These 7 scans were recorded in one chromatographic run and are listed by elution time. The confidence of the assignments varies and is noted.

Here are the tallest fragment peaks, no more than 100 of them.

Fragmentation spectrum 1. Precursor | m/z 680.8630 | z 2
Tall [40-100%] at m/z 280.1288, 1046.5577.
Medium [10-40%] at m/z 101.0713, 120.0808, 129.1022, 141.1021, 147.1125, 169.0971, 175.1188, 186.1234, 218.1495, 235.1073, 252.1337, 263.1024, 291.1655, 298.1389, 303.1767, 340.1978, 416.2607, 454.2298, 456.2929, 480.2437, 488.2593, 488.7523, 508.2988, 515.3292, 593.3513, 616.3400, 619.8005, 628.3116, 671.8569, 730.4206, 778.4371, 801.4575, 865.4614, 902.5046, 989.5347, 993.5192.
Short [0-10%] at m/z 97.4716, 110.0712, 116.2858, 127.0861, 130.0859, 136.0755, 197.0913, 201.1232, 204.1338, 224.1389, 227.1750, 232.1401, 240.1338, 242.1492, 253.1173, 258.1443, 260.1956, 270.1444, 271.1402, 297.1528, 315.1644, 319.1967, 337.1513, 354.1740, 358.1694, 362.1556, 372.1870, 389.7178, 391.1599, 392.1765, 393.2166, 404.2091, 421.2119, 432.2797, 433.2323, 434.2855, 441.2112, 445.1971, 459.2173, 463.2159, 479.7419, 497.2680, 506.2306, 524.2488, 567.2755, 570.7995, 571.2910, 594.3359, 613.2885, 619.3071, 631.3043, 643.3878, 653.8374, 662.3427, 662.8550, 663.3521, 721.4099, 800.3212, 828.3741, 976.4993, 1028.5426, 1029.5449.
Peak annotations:
immonium Q: 101.0713
y1: 175.1188
b2-H2O: 297.1528
b2-NH3: 298.1389
y2: 303.1767
b2: 315.1644
b3-H2O: 354.1740
b3: 372.1870
y3: 416.2607
b4-H2O: 441.2112
b4: 459.2173
y4: 515.3292
b6-H2O: 613.2885
y11++: 616.3400
b6: 631.3043
y5: 643.3878
p-H2O++: 671.8569
y6: 730.4206
y7: 801.4575
y8: 902.5046
y9: 989.5347
y10-H2O: 1028.5426
y10-H2O isotope: 1029.5449
y10: 1046.5577
Proposed peptide: EK[+57.0215]GSTASQVLQR
P(correct): 60%
Not ruled out: [+57.0215]-EKGSTASQVLQR (prob. 15%)
Observed mass: 1359.711 Da

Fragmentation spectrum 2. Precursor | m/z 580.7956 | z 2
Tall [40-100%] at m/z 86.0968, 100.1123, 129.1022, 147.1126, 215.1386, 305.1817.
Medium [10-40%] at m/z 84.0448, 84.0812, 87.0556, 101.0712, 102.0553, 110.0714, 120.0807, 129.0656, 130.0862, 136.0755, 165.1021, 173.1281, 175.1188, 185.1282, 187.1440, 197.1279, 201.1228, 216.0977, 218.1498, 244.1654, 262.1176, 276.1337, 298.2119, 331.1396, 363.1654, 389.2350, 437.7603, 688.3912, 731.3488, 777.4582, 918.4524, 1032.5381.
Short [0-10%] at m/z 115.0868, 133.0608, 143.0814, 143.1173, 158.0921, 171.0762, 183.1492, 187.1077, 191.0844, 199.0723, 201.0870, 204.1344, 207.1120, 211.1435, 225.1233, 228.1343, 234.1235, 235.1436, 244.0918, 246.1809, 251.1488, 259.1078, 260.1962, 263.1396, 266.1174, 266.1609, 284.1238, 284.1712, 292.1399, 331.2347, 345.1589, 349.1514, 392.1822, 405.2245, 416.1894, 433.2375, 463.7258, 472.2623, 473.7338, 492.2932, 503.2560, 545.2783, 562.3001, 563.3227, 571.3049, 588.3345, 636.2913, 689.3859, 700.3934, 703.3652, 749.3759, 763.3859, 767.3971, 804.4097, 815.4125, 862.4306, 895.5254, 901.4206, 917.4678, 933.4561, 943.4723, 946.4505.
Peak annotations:
immonium E-H2O: 84.0448
immonium K-NH3: 84.0812
immonium L/I: 86.0968
immonium N: 87.0556
immonium Q: 101.0712
a1: 102.0553
y1-H2O: 129.1022
y1-NH3: 130.0862
y1: 147.1126
a2: 215.1386
b2-H2O: 225.1233
y2: 260.1962
y3: 331.2347
y5-NH3: 571.3049
y5: 588.3345
y6: 703.3652
y7: 804.4097
y8-NH3: 901.4206
y8: 918.4524
Proposed peptide: EINTN[+0.9840]QEALK
P(correct): 90%
Modified residues: deamidation on N5 | Elemental formula: C48H81N13O20 | Theoretical neutral mass: 1159.5721 Da | Precursor mass error: +3.9 ppm | Matched intensity: 27% | Cleavages seen: 7 of 9 | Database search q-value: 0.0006 | Observed mass: 1159.577 Da

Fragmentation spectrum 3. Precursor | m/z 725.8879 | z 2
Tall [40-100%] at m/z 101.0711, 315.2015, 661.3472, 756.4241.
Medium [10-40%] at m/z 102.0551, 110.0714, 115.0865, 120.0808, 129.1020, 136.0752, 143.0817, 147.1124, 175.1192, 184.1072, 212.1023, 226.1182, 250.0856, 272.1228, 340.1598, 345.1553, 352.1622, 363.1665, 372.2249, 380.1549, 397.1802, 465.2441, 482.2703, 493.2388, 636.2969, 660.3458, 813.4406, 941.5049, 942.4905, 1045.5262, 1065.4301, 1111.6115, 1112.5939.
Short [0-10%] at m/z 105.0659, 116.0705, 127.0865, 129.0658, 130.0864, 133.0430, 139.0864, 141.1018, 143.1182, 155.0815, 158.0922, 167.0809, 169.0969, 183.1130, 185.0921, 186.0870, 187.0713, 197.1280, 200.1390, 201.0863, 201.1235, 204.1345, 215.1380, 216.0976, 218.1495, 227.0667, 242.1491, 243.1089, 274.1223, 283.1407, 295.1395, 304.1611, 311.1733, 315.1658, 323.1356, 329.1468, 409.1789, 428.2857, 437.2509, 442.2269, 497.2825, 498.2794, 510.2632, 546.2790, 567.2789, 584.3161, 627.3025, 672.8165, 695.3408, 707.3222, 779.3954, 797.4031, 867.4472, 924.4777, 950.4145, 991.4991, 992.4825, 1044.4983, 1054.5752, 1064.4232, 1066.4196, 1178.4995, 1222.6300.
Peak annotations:
immonium Q: 101.0711
y1-H2O: 129.1020
y1-NH3: 130.0864
y1: 147.1124
a2: 184.1072
y2-H2O: 200.1390
y2-NH3: 201.1235
b2: 212.1023
y2: 218.1495
internal PQG: 283.1407
y3: 315.2015
b3-NH3: 323.1356
internal PSGS: 329.1468
b3: 340.1598
b4-NH3: 380.1549
b4: 397.1802
y4: 428.2857
internal PSGSL: 442.2269
a5: 482.2703
b5-NH3: 493.2388
b5: 510.2632
b6: 567.2789
y14-NH3++: 660.3458
b7: 695.3408
y8: 756.4241
y9-NH3: 867.4472
y10-NH3: 924.4777
y10: 941.5049
y11: 1054.5752
y12: 1111.6115
y13-NH3: 1222.6300
Proposed peptide: [+57.0215]-GPQGLGQPSGSLPAK
P(correct): 70%
Observed mass: 1449.761 Da

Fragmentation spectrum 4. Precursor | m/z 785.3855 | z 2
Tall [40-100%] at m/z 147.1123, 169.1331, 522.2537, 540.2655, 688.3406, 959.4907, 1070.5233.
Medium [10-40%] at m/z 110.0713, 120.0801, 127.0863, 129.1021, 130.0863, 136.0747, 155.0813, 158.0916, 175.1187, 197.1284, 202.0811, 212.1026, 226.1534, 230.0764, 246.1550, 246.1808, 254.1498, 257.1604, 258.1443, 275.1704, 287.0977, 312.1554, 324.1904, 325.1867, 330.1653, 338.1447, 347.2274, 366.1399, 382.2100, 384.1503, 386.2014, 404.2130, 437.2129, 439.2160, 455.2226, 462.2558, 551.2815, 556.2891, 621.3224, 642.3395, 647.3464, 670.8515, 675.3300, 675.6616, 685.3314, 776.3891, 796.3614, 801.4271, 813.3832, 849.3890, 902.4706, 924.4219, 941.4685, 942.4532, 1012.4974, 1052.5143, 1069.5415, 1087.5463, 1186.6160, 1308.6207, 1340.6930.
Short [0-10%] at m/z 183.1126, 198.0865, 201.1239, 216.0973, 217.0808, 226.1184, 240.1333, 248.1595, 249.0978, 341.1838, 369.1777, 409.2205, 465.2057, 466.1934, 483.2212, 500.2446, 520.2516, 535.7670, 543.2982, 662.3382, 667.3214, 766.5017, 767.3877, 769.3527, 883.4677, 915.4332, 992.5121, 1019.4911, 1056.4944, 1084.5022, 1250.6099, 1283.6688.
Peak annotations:
immonium H: 110.0713
immonium F: 120.0801
internal GP-CO: 127.0863
y1-H2O: 129.1021
y1-NH3: 130.0863
y1: 147.1123
internal GP: 155.0813
internal PV-CO: 169.1331
internal PV: 197.1284
a2: 202.0811
b2: 230.0764
internal GPV: 254.1498
y2-H2O: 257.1604
y2-NH3: 258.1443
y2: 275.1704
b3: 287.0977
internal PVQ: 325.1867
b4-H2O: 366.1399
internal DGPV: 369.1777
internal GPVQ: 382.2100
b4: 384.1503
y3-H2O: 386.2014
y3: 404.2130
internal GTIH: 409.2205
a5: 455.2226
b5-H2O: 465.2057
b5: 483.2212
y9-NH3++: 535.7670
y4: 551.2815
y11++: 642.3395
y12-NH3++: 662.3382
y12++: 670.8515
y5: 688.3406
b8: 769.3527
y6: 801.4271
y7: 902.4706
y8: 959.4907
b10: 1019.4911
y9-H2O: 1069.5415
y9-NH3: 1070.5233
y9: 1087.5463
y10: 1186.6160
y11: 1283.6688
y12: 1340.6930
Proposed peptide: [+57.0215]-GDGPVQGTIHFEQK
P(correct): 70%
Observed mass: 1568.756 Da

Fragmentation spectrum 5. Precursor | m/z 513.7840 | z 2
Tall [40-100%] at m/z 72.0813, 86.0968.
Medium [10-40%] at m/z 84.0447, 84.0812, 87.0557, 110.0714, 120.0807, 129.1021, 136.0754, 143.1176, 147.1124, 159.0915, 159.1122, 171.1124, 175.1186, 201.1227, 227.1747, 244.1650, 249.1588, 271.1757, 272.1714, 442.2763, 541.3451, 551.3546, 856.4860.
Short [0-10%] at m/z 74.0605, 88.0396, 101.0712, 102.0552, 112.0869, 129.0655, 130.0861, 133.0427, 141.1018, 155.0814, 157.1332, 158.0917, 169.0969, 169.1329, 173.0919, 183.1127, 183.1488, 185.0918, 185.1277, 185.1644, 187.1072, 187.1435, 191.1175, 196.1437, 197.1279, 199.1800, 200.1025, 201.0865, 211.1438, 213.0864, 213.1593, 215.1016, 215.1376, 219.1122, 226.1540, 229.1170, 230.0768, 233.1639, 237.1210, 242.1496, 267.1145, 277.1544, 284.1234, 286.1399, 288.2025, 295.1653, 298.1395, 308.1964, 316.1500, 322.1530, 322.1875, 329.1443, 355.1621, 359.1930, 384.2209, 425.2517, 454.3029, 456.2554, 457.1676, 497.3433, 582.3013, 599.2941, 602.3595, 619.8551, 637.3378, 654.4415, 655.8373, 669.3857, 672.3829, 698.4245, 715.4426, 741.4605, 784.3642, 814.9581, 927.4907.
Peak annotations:
immonium V: 72.0813
immonium K-NH3: 84.0812
immonium L/I: 86.0968
immonium N: 87.0557
immonium F: 120.0807
y1-H2O: 129.1021
y1-NH3: 130.0861
y1: 147.1124
a2: 187.1072
b2: 215.1016
y2-H2O: 226.1540
y2: 244.1650
internal PPL: 308.1964
b3: 329.1443
y4: 454.3029
y5: 551.3546
y6: 698.4245
y8: 927.4907
Proposed peptide: VN[+0.9840]NFPPLPK
P(correct): 90%
Modified residues: deamidation on N2 | Elemental formula: C49H75N11O13 | Theoretical neutral mass: 1025.5546 Da | Precursor mass error: -1.1 ppm | Matched intensity: 37% | Cleavages seen: 7 of 8 | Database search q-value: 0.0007 | Observed mass: 1025.553 Da

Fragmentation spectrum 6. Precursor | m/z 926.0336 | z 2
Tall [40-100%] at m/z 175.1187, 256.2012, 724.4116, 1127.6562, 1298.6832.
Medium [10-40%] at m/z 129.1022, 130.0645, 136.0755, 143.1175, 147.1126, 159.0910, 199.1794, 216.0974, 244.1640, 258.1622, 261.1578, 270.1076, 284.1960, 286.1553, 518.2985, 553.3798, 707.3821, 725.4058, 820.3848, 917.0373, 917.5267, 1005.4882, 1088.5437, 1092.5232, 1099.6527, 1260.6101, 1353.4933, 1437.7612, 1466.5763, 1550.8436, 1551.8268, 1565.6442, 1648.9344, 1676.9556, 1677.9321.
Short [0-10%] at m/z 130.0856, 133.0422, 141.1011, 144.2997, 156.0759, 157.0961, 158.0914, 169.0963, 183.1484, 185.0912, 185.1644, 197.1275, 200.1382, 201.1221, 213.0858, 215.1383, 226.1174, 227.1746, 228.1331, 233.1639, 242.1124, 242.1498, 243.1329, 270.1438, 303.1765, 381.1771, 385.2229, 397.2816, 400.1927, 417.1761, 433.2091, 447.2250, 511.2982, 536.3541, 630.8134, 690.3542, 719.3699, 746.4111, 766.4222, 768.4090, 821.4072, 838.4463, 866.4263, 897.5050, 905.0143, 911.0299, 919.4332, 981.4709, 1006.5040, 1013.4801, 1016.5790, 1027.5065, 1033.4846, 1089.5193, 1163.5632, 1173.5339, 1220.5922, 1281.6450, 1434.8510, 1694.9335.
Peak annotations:
immonium Y: 136.0755
a1: 143.1175
y1-NH3: 158.0914
y1: 175.1187
internal LI-CO: 199.1794
internal LN-CO: 200.1382
internal LI: 227.1746
internal LN: 228.1331
a2: 256.2012
b2: 284.1960
y3-NH3: 286.1553
y3: 303.1765
b3: 397.2816
y4-NH3: 400.1927
b4-NH3: 536.3541
b4: 553.3798
y7-NH3: 707.3821
y13-NH3++: 719.3699
y7: 724.4116
b13-NH3++: 766.4222
y8: 838.4463
p-H2O++: 917.0373
p-NH3++: 917.5267
y10: 1088.5437
b9: 1127.6562
y12-NH3: 1281.6450
y12: 1298.6832
b12: 1434.8510
y13-NH3: 1437.7612
y14-NH3: 1550.8436
b15: 1676.9556
Proposed peptide: [+57.0215]-ILIRPLYSNPPLNGAR
P(correct): 70%
Observed mass: 1850.053 Da

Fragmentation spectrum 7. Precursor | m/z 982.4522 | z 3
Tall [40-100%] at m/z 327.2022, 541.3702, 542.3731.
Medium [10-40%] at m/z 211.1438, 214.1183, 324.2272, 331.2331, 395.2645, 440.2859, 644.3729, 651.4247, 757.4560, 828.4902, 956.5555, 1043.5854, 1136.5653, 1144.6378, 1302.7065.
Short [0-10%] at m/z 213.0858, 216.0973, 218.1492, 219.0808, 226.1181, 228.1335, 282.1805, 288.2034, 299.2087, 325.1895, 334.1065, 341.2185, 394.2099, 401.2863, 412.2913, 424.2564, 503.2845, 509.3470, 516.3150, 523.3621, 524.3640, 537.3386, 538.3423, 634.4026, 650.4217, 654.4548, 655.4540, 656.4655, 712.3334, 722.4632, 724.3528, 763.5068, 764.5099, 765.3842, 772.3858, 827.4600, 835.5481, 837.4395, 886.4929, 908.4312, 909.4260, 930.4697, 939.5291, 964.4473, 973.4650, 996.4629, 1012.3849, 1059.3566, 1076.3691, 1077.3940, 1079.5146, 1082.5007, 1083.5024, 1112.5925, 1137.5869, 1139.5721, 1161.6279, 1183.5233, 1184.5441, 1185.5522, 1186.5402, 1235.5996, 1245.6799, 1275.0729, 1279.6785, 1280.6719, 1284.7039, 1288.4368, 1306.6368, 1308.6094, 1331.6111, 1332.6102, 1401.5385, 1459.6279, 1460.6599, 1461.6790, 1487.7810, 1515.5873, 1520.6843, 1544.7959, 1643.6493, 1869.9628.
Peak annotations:
b2: 219.0808
internal IGG: 228.1335
y2: 288.2034
b3: 334.1065
y3: 401.2863
y4: 516.3150
y5: 644.3729
y6: 757.4560
y7: 828.4902
y8-NH3: 939.5291
y8: 956.5555
b9-CH4SO: 1012.3849
y9: 1043.5854
b9-NH3: 1059.3566
b9: 1076.3691
y10: 1144.6378
y11: 1245.6799
y12-H2O: 1284.7039
y12: 1302.7065
y24++: 1306.6368
b12: 1401.5385
y14: 1487.7810
b14: 1515.5873
y15: 1544.7959
b15: 1643.6493
y18: 1869.9628
Proposed peptide: SMDNENM[+15.9949]HTPDIGGQGTTSQAIQDIIR
P(correct): 98%
Modified residues: oxidation on M7 | Elemental formula: C118H193N37O47S2 | Theoretical neutral mass: 2944.3291 Da | Precursor mass error: +1.9 ppm | Matched intensity: 25% | Cleavages seen: 17 of 26 | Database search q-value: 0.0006 | Observed mass: 2944.335 Da | Specificity: one end was not made by the enzyme

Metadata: Organism(s): Mus musculus. The protease here was trypsin. MS2 spectra: HCD, acquired on Q Exactive Plus.